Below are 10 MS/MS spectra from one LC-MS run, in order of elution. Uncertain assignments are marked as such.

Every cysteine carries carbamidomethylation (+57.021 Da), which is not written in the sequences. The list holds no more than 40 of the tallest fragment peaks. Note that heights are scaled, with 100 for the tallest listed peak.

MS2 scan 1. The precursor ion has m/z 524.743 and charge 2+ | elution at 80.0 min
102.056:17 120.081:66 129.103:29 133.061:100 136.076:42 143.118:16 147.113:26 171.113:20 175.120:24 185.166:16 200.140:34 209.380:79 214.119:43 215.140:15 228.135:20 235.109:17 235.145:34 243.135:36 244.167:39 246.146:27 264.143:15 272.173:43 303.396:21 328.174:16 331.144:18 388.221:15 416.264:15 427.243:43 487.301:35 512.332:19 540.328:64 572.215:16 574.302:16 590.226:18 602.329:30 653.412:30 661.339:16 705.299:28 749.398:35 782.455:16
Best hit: GSDCGIVNIN
Assignment confidence: 75%
Alternative assignments: none of these, 25%
Neutral mass: 1047.471 Da
Annotated peaks: y1 (133.061); y2 (246.146); b6 (590.226); y2-H2O (228.135); b6-H2O (572.215)

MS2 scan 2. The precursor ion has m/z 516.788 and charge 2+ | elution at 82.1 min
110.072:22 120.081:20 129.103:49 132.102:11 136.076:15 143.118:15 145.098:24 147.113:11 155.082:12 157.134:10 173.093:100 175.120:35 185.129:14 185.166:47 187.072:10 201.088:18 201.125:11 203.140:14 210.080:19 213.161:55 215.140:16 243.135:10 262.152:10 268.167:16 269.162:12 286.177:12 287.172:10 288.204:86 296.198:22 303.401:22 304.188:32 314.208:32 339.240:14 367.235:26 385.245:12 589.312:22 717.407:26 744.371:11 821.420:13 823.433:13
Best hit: GSGIKWDLR as its M+1 isotope
Assignment confidence: 98%
Alternative assignments: -
Mods: none
Neutral mass: 1031.561 Da (M+1 peak)
Residues whose order the peaks leave open: G1-I4, W6-D7
Annotated peaks: y1 (175.120); y2 (288.204); y4 (589.312); y5 (717.407); b7 (744.371)

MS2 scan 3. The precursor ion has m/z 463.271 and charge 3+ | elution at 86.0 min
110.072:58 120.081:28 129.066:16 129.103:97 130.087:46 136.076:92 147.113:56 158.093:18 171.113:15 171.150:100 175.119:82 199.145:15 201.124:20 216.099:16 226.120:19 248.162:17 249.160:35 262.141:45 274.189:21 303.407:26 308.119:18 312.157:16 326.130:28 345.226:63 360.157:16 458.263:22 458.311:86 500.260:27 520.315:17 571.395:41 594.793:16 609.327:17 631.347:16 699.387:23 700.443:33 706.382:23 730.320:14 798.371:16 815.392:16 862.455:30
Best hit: TNDLNKEILAVR as its M+2 isotope
Assignment confidence: 90%
Alternative assignments: -
Mods: none
Neutral mass: 1386.791 Da (M+2 peak)
Residues whose order the peaks leave open: T1-N2, D3-K6
Annotated peaks: y1 (175.119); y2 (274.189); y3 (345.226); y4 (458.311); y5 (571.395); y6 (700.443); b2 (216.099); b7 (815.392); y1-NH3 (158.093); b7-NH3 (798.371)

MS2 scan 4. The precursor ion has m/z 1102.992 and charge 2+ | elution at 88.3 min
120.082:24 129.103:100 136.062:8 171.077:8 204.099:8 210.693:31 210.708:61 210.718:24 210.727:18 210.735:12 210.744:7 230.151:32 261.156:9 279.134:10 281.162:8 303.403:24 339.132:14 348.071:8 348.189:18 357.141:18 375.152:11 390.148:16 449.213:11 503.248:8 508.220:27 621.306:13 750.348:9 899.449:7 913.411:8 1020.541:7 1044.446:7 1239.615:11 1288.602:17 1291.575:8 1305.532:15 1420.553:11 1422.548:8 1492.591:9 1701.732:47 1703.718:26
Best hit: EGSTKPLADCTMYEICSGGK as its M+1 isotope
Assignment confidence: 99%
Alternative assignments: -
Mods: only the fixed ones
Neutral mass: 2203.969 Da (M+1 peak)
Residues whose order the peaks leave open: E1-T4, P6-A8, C10-T11, G18-K20
Annotated peaks: y3 (261.156); y4 (348.189); y5 (508.220); y6 (621.306); y7 (750.348); y8 (913.411); y9 (1044.446); y11 (1305.532); y12 (1420.553); y15 (1701.732); b4 (375.152); b5 (503.248); b9 (899.449); b12 (1291.575); y1-H2O (129.103); b4-H2O (357.141)

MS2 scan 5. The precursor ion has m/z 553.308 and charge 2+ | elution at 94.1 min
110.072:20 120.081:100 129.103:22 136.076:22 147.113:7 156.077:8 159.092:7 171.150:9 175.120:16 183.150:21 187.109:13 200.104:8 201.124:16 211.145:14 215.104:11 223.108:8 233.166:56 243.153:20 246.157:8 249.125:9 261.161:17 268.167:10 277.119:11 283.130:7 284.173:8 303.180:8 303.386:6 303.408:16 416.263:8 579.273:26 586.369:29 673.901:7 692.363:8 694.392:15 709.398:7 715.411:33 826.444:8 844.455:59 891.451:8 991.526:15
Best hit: LFEEGLIQR as its M+1 isotope
Assignment confidence: 99%
Alternative assignments: -
Mods: none
Neutral mass: 1104.601 Da (M+1 peak)
Residues whose order the peaks leave open: G5-L6
Annotated peaks: y1 (175.120); y2 (303.180); y3 (416.263); y5 (586.369); y6 (715.411); y7 (844.455); y8 (991.526); b2 (261.161); y7-H2O (826.444); b2-H2O (243.153); a2 (233.166); internal-FE-CO (249.125); internal-FE (277.119); immonium F (120.081)

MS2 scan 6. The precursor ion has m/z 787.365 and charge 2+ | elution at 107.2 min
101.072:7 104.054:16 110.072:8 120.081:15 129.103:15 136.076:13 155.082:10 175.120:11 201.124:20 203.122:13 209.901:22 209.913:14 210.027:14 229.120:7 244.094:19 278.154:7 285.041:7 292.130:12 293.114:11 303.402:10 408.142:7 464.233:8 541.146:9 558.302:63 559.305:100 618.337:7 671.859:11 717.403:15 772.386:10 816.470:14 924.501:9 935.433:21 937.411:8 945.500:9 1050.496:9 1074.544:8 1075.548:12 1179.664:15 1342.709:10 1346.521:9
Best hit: GFKDECLSIVDQY
Assignment confidence: 60%
Alternative assignments: none of these, 40%
Neutral mass: 1572.715 Da
Annotated peaks: b8 (937.411); b9 (1050.496); y2-H2O (292.130); y2-NH3 (293.114); y3-NH3 (408.142); immonium Q (101.072); immonium F (120.081); immonium Y (136.076)

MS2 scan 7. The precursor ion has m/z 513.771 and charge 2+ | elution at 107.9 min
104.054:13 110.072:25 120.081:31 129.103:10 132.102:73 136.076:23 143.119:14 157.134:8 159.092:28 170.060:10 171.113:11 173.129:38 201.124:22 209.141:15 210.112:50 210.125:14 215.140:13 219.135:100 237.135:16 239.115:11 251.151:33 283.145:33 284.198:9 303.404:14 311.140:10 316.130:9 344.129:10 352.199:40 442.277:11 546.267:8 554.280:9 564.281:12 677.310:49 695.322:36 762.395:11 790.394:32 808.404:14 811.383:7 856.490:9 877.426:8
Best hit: LHTPDMISL
Assignment confidence: 99%
Alternative assignments: -
Mods: none
Neutral mass: 1025.527 Da
Residues whose order the peaks leave open: L1-H2, P4-D5
Annotated peaks: y1 (132.102); y2 (219.135); b2 (251.151); b3 (352.199); b5 (564.281); b6 (695.322); b7 (808.404); y2-H2O (201.124); b5-H2O (546.267); b6-H2O (677.310); b7-H2O (790.394); b8-H2O (877.426); internal-HT (239.115); internal-PDM (344.129); immonium M (104.054); immonium H (110.072)

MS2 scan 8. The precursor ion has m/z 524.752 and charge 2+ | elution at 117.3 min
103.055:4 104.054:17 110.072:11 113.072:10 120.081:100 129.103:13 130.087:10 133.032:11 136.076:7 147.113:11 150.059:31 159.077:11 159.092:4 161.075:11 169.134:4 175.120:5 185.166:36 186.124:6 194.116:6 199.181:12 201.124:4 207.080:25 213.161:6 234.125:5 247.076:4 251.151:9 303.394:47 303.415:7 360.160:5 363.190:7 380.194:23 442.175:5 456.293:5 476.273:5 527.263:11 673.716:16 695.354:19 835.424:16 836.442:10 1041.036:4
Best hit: LHEFPAFGM
Assignment confidence: 99%
Alternative assignments: -
Mods: none
Neutral mass: 1047.489 Da
Residues whose order the peaks leave open: L1-H2, P5-A6
Annotated peaks: y1 (150.059); y2 (207.080); b2 (251.151); b3 (380.194); b4 (527.263); b6 (695.354); immonium M (104.054); immonium H (110.072); immonium F (120.081)

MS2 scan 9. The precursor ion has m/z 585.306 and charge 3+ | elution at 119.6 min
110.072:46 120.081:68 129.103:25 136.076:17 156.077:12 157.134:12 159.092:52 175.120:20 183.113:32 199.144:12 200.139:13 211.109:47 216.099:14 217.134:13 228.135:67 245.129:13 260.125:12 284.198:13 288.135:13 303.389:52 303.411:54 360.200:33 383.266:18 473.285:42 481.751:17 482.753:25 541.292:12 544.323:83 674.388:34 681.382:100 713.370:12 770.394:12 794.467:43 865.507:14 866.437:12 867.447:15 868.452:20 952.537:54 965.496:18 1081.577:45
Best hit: LNTGTWESAIHAIANR
Assignment confidence: 99%
Alternative assignments: -
Mods: none
Neutral mass: 1752.896 Da
Residues whose order the peaks leave open: L1-N2, G4-W6, A14-N15
Annotated peaks: y1 (175.120); y3 (360.200); y4 (473.285); y5 (544.323); y6 (681.382); y7 (794.467); y8 (865.507); y9 (952.537); y10 (1081.577); y10²⁺ (541.292); y13²⁺ (713.370); b2 (228.135); b2-NH3 (211.109); a2 (200.139); internal-NT (216.099); internal-TGT (260.125); internal-TW (288.135); immonium H (110.072); immonium W (159.092)

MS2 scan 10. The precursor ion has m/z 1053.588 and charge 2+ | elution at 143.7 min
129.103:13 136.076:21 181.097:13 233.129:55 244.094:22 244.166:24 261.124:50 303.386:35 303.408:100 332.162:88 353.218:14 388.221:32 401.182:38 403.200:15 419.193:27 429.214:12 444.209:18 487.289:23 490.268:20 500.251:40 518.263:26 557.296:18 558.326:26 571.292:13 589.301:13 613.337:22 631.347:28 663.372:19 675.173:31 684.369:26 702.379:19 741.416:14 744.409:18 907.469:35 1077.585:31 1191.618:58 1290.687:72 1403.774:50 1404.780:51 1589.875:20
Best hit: IAPYASVIVNGIYWAVGSPK as its M+1 isotope
Assignment confidence: 90%
Alternative assignments: -
Mods: none
Neutral mass: 2105.161 Da (M+1 peak)
Residues whose order the peaks leave open: I1-A5, S6-V7, G11-I12, G17-S18, P19-K20
Annotated peaks: y2 (244.166); y4 (388.221); y5 (487.289); y6 (558.326); y7 (744.409); y8 (907.469); y10 (1077.585); y11 (1191.618); y12 (1290.687); y13 (1403.774); y15 (1589.875); b7 (702.379); y1-H2O (129.103); b7-H2O (684.369); internal-APY (332.162); internal-APYA (403.200); internal-PYAS (419.193); internal-PYASV (518.263); internal-PYASVI (631.347); immonium Y (136.076); y13 13C (1404.780)

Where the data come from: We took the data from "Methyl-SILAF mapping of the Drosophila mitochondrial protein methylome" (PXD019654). The material is from Drosophila melanogaster. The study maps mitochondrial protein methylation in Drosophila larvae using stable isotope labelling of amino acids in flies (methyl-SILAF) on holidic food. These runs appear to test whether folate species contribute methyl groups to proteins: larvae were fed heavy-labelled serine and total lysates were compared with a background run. Proteins were subjected to digestion with trypsin. Tandem mass spectra were obtained by HCD.